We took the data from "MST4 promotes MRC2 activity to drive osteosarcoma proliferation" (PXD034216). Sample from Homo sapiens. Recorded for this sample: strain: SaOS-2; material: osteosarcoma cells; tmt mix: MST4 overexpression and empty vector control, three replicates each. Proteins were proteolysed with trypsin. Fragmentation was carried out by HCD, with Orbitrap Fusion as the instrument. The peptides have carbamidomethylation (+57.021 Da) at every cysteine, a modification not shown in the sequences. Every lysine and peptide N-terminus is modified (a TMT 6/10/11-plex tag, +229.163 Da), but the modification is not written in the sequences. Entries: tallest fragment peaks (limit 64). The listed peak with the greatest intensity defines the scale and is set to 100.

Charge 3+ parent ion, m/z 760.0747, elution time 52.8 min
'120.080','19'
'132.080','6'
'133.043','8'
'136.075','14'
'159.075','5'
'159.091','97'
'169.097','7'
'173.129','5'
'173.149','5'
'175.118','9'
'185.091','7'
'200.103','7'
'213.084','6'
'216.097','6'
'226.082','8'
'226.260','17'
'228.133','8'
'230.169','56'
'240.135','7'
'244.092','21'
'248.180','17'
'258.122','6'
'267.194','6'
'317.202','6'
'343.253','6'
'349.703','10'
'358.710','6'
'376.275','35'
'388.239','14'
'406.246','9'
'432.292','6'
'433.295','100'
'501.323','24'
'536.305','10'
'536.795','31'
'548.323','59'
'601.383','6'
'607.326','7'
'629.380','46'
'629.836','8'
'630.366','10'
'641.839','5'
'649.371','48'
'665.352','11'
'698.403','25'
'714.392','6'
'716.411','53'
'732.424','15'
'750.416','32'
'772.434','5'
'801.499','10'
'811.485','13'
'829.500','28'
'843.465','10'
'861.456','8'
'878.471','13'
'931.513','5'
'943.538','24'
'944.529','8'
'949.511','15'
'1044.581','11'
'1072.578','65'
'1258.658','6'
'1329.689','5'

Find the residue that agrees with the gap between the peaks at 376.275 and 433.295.
The spacing of 57.020 matches glycine (G), whose residue mass is 57.021.

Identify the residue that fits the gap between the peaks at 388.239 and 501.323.
The distance between the peaks is 113.084, which fits the residue mass of leucine or isoleucine (L/I), 113.084.

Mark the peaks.
y2+ 433.295, W immonium 159.091, b8+ 1072.578, y3+ 548.323, cleaved tag 230.169, b5+ 716.411, y4+ 649.371, b4+ 629.380, y1+ 376.275, y5+ 750.416, b6+ 829.500, b5-H2O+ 698.403, b7+ 943.538, b3+ 501.323, int(NE) 244.092, y7+ 949.511, b2+ 388.239, b6-H2O+ 811.485, y6+ 878.471, a8+ 1044.581, a6+ 801.499, int(NE-H2O) 226.082, int(IN) 228.133, y6-NH3+ 861.456, int(AQ) 200.103, b9+ 1258.658, int(QS) 216.097, a4+ 601.383, int(WA) 258.122, b1+ 317.202, b10+ 1329.689, y7-H2O+ 931.513

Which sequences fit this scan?
SALQSINEWAAQTTDGK
Estimated confidence: 0.99
Other candidates: none close